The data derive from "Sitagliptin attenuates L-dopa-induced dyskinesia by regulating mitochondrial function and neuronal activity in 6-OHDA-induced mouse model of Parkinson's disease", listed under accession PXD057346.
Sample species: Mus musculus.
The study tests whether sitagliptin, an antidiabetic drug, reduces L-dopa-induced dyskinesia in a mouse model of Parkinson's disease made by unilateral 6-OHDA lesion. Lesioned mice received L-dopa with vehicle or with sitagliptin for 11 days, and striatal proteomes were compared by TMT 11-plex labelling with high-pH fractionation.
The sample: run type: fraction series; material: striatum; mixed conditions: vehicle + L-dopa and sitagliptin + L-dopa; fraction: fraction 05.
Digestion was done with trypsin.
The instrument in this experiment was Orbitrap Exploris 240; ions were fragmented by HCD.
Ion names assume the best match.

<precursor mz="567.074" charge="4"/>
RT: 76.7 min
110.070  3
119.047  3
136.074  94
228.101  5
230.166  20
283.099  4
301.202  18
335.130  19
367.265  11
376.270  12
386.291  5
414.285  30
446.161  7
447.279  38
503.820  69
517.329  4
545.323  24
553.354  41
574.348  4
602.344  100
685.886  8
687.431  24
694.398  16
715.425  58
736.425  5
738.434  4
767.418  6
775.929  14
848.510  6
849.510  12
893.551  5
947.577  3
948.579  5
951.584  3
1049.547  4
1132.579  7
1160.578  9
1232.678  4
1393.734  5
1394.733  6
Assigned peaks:
y_1 +K(tmt)	376.27
y_2 2+ +K(tmt)	367.27
y_3 +C(cam)	893.55
y_3 2+	447.28
y_4 2+ +L	503.82
y_5 2+ +V	553.35
y_8 2+ +NGQ(-nh3)	694.40
y_9 2+ +Y	775.93
b_1 +(tmt)-A	301.20
b_2 +L	414.29
b_3 +M	545.32
b_4 +G	602.34
b_5 +L	715.43
b_8 +YNG	1049.55
b_9 +Q(-nh3)	1160.58
y_8-NH3 2+	685.89
y_9-NH3 2+	767.42
a_2	386.29
a_3	517.33
a_4	574.35
a_5	687.43
a_9	1132.58
NGQ(-nh3) internal	283.10
YNG internal	335.13
YNGQ(-nh3) internal	446.16
immonium Y	136.07
cleaved tag	230.17
Top candidate: (tmt)-ALMGLYNGQ(-nh3)VLC(cam)K(tmt)K(tmt) (75%) / (tmt)-ALMGLYN(-nh3)GQVLC(cam)K(tmt)K(tmt) (15%)
The site of the modification is ambiguous.
Protein match: Trifunctional enzyme subunit alpha, mitochondrial (Hadha, Q8BMS1)